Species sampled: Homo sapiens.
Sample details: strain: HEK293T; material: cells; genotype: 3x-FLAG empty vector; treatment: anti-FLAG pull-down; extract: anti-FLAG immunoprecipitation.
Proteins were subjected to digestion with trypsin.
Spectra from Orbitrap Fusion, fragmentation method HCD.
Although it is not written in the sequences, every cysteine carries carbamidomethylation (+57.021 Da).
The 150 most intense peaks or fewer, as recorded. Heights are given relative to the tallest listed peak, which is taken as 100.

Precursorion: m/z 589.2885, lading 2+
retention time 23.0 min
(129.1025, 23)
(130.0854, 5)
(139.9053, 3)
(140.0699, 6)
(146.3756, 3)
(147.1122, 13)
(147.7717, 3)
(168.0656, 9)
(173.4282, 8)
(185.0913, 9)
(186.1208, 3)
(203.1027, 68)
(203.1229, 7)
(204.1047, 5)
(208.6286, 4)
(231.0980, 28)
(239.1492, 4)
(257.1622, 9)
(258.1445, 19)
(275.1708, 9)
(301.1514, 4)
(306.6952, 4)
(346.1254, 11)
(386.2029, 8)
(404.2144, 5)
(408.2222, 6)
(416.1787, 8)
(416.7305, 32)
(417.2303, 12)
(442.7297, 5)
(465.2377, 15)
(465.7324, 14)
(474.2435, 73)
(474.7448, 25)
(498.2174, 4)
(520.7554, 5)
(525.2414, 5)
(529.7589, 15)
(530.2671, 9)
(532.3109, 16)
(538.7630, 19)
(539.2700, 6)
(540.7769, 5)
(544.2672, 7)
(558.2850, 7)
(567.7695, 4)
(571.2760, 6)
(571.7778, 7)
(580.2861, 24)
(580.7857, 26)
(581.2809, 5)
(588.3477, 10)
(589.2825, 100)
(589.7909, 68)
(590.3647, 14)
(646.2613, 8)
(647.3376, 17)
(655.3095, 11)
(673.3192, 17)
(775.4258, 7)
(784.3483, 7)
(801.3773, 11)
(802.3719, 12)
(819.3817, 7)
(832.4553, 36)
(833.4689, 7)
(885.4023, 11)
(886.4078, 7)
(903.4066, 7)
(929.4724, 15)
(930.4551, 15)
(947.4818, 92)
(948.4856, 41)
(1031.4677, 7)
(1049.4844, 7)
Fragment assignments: 147.1122 y1, 275.1708 y2, 404.2144 y3, 532.3109 y4, 647.3376 y5, 775.4258 y6, 832.4553 y7, 416.7305 y7(2+), 947.4818 y8, 474.2435 y8(2+), 538.7630 y9(2+), 231.0980 b2, 346.1254 b3, 646.2613 b6, 903.4066 b8, 1031.4677 b9, 129.1025 y1-H2O, 130.0854 y1-NH3, 257.1622 y2-H2O, 258.1445 y2-NH3, 386.2029 y3-H2O, 408.2222 y7-NH3(2+), 929.4724 y8-H2O, 930.4551 y8-NH3, 465.2377 y8-H2O(2+), 465.7324 y8-NH3(2+), 529.7589 y9-H2O(2+), 885.4023 b8-H2O, 203.1027 a2, 580.2861 parent-H2O(2+), 301.1514 internal-N[Deamidated]GK, 416.1787 internal-N[Deamidated]GKD, 204.1047 a2 13C, 417.2303 y7(2+) 13C, 474.7448 y8(2+) 13C, 580.7857 parent-H2O(2+) 13C, 886.4078 b8-H2O 13C, 948.4856 y8 13C
Suggested sequence: TEN[Deamidated]GKDKEQK [99%]
Bond coverage: 9 of 9
Taxon: Homo sapiens
Precursor neutral mass: 1176.562 Da